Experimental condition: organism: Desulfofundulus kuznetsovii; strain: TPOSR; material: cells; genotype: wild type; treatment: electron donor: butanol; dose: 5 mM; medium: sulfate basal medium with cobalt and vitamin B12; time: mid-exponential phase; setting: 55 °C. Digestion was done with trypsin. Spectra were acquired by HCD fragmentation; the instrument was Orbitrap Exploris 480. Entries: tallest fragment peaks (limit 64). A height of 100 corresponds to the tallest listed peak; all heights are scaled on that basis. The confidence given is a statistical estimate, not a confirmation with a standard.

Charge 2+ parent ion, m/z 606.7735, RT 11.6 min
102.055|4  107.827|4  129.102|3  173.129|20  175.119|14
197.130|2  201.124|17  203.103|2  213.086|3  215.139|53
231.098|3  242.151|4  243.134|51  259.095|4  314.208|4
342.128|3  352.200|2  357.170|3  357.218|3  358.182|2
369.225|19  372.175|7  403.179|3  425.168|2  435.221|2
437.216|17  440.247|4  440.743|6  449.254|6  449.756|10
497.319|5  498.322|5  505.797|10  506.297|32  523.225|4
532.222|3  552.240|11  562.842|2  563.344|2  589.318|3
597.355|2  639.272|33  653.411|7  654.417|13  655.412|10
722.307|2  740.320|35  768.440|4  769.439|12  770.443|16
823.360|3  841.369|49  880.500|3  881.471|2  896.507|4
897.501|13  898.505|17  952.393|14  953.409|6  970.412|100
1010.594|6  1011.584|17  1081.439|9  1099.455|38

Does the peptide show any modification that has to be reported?
No modification to report.

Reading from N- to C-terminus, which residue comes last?
The residue is arginine (R).

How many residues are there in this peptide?
10 amino acid residues.

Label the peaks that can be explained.
175.119 -> y1 +R, 437.216 -> y3 +FD, 552.240 -> y4 +D, 639.272 -> y5 +S, 740.320 -> y6 +T, 841.369 -> y7 +T, 970.412 -> y8 +E, 1099.455 -> y9 +E, 243.134 -> b2 +IE, 372.175 -> b3 +E, 722.307 -> y6-H2O, 823.360 -> y7-H2O, 952.393 -> y8-H2O, 1081.439 -> y9-H2O, 215.139 -> a2, 203.103 -> TT internal, 213.086 -> ET-H2O internal, 231.098 -> ET internal, 259.095 -> EE internal, 102.055 -> imm. E

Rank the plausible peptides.
IEETTSDFDR
P(correct): 0.99

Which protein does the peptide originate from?
Chaperonin GroEL (groEL, A0A1M4XDI5, Desulfofundulus australicus), residues 352 to 361 (other genes whose proteins hold it: 2).

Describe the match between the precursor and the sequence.
+1.5 ppm, based on a calculated m/z of 606.7726.